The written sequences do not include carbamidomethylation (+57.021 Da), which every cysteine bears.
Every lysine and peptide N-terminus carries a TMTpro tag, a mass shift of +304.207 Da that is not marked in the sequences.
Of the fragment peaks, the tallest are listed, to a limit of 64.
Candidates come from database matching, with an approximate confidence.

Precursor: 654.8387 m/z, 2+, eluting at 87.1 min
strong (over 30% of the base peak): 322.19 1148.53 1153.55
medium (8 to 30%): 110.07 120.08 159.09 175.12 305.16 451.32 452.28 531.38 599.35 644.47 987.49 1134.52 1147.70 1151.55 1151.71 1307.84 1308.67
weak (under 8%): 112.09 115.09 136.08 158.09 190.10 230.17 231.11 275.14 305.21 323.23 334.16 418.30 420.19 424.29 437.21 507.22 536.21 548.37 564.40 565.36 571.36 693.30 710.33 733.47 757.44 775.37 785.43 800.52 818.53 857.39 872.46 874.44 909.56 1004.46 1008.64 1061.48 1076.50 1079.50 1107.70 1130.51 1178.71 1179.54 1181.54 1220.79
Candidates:
1) FFWSDFR, probability 0.99
Molecular formula: C59[13C]7H86N12[15N]2O14; Calculated mass: 1307.6623 Da; Error: +0.4 ppm; Backbone bonds with an ion: 6 of 6; Source protein: Sodium-driven chloride bicarbonate exchanger (Slc4a10, Q80ZA5); Residues: 495-501; Residues the ladder does not order: none
Ion assignments: y1 175.12; y2 322.19; y3 437.21; y5 710.33; y6 857.39; b1 452.28; b2 599.35; b3 785.43; b4 872.46; b5 987.49; y1-NH3 158.09; y2-NH3 305.16; y3-NH3 420.19; y4-NH3 507.22; y5-NH3 693.30; a1 424.29; a2 571.36; a3 757.44; precursor 1308.67; int FWSD 536.21; R-NH3 immonium 112.09; F immonium 120.08; W immonium 159.09; intact tag 305.21

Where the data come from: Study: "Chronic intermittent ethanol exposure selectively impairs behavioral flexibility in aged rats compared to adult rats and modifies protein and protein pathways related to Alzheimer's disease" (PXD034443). Taxon: Rattus norvegicus. Recorded for this sample: material: hippocampus; time: young adult (8 weeks old at start); tmt mix: ethanol gavage and water gavage rats; fraction: 19. Proteins were cut into peptides with trypsin. What were the spectra measured on? Q Exactive HF.